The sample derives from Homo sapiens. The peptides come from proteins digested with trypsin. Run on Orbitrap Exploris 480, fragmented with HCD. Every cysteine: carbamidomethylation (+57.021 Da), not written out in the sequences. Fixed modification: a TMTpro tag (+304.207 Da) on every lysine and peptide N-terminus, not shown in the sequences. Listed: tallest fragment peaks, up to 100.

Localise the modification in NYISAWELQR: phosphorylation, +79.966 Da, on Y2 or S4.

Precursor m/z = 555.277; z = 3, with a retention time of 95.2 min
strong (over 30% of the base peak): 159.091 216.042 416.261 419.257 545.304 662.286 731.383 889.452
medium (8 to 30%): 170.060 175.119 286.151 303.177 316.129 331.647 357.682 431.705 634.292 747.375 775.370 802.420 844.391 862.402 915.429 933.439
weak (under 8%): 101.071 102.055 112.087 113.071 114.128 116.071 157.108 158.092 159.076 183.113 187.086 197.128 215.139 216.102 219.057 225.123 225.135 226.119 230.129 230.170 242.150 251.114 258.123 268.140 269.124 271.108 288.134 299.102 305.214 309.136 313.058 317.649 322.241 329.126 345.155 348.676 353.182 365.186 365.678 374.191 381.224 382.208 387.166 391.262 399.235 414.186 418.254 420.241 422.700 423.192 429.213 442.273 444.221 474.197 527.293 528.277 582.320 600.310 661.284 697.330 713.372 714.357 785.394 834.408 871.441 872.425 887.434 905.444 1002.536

The modification is located at Y2, i.e. NY[Phospho]ISAWELQR. Fits Y2, not S4: b2 at 662.286, b3 at 775.370 and y7 at 889.452.

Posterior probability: 99%
Identified fragments:
* 175.119 = y1
* 303.177 = y2
* 416.261 = y3
* 545.304 = y4
* 731.383 = y5
* 802.420 = y6
* 889.452 = y7
* 1002.536 = y8
* 419.257 = b1
* 662.286 = b2
* 775.370 = b3
* 862.402 = b4
* 933.439 = b5
* 157.108 = y1-H2O
* 158.092 = y1-NH3
* 286.151 = y2-NH3
* 399.235 = y3-NH3
* 527.293 = y4-H2O
* 528.277 = y4-NH3
* 713.372 = y5-H2O
* 714.357 = y5-NH3
* 357.682 = y5-NH3^2
* 785.394 = y6-NH3
* 871.441 = y7-H2O
* 872.425 = y7-NH3
* 844.391 = b4-H2O
* 915.429 = b5-H2O
* 391.262 = a1
* 634.292 = a2
* 747.375 = a3
* 834.408 = a4
* 905.444 = a5
* 159.076 = SA internal
* 230.129 = AW-CO internal
* 242.150 = LQ internal
* 258.123 = AW internal
* 288.134 = WE-CO internal
* 316.129 = WE internal
* 345.155 = SAW internal
* 387.166 = AWE internal
* 429.213 = WEL internal
* 474.197 = SAWE internal
* 101.071 = immonium Q
* 102.055 = immonium E
* 112.087 = immonium R-NH3
* 159.091 = immonium W
* 216.042 = immonium Y(ph)
* 305.214 = whole tag